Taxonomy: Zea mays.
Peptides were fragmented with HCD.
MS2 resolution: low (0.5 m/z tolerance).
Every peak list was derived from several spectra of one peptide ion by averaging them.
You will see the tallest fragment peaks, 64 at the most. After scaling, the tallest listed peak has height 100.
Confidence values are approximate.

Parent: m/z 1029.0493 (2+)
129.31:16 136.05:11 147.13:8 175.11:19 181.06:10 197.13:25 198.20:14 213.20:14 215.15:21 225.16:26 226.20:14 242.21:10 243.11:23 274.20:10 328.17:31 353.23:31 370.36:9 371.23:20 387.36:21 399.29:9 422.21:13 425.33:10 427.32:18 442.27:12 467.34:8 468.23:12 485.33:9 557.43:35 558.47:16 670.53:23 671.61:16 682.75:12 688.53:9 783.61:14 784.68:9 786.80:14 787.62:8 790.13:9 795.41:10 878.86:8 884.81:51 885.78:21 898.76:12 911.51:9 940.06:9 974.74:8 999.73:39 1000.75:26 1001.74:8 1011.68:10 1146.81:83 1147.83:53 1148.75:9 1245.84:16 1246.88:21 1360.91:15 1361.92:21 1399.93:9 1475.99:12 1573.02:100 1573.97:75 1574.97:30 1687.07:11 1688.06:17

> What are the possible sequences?
ELQNPDDVFDTILGLIVR [99%]

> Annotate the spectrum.
175.11 = y1 | 274.20 = y2 | 387.36 = y3 | 557.43 = y5 | 670.53 = y6 | 783.61 = y7 | 884.81 = y8 | 999.73 = y9 | 1146.81 = y10 | 1245.84 = y11 | 1360.91 = y12 | 1475.99 = y13 | 1573.02 = y14 | 1687.07 = y15 | 243.11 = b2 | 371.23 = b3 | 485.33 = b4 | 911.51 = b8 | 370.36 = y3-NH3 | 225.16 = b2-H2O | 353.23 = b3-H2O | 467.34 = b4-H2O | 468.23 = b4-NH3 | 795.41 = b7-NH3 | 215.15 = a2 | 558.47 = y5 M+1 | 784.68 = y7 M+1 | 885.78 = y8 M+1 | 1000.75 = y9 M+1 | 1147.83 = y10 M+1 | 1573.97 = y14 M+1

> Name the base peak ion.
m/z 1573.02 is y14: the last 14 residues (PDDVFDTILGLIVR), charge 1+.

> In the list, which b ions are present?
b2, b3, b4 and b8.

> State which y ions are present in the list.
y1, y2, y3, y5, y6, y7, y8, y9, y10, y11, y12, y13, y14 and y15.